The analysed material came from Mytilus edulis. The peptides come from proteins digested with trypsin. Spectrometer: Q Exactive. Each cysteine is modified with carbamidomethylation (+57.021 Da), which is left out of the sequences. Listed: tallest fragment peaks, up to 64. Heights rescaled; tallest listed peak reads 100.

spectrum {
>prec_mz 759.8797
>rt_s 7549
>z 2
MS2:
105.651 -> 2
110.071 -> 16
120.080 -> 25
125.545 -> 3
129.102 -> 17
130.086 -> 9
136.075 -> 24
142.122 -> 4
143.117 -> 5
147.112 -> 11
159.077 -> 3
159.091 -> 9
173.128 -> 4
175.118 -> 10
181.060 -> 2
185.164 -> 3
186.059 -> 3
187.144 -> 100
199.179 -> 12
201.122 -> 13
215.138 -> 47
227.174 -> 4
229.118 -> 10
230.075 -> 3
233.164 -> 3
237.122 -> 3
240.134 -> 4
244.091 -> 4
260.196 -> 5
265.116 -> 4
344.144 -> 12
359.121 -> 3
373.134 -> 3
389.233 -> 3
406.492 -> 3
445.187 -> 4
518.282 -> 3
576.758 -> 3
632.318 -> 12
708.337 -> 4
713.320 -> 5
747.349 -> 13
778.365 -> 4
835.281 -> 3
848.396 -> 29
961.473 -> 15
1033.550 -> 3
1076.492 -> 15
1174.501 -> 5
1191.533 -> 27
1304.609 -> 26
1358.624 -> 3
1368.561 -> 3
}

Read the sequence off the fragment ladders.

The neutral mass is 1517.745 Da for the 2+ precursor at m/z 759.8797.

Reading from the C-terminal end, the y series starts at water plus a proton (19.018):
y1 147.112: +128.094 = K
y2 260.196: +113.084 = L/I
y3 389.233: +129.037 = E
y4 518.282: +129.049 = E
y5 632.318: +114.036 = N
y6 747.349: +115.031 = D
y7 848.396: +101.047 = T
y8 961.473: +113.077 = L/I
y9 1076.492: +115.019 = D
y10 1191.533: +115.041 = D
y11 1304.609: +113.076 = L/I
Delta (MH+ - last y): 214.14 = a gap that fits L/I + T (order open)

Putting the steps together: <214.14>LDDLTDNEELK. This is not a full sequence. Each L may be isoleucine.

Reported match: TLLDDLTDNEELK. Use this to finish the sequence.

214.14 Da is TL, whose residues add up to 214.132.
The whole peptide comes to 1517.746 Da, against 1517.745 measured.

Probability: 0.99
Matched peaks: y1 +K 147.112; y2 +L 260.196; y3 +E 389.233; y4 +E 518.282; y5 +N 632.318; y6 +D 747.349; y7 +T 848.396; y8 +L 961.473; y9 +D 1076.492; y10 +D 1191.533; y11 +L 1304.609; b2 +TL 215.138; y1-H2O 129.102; y1-NH3 130.086; y10-NH3 1174.501; a2 187.144; internal LL-CO 199.179; internal LD-CO 201.122; internal LL 227.174; internal LD 229.118; internal DN 230.075; internal NE 244.091; internal LDD 344.144; internal DNE 359.121; internal NEE 373.134; internal DDLT 445.187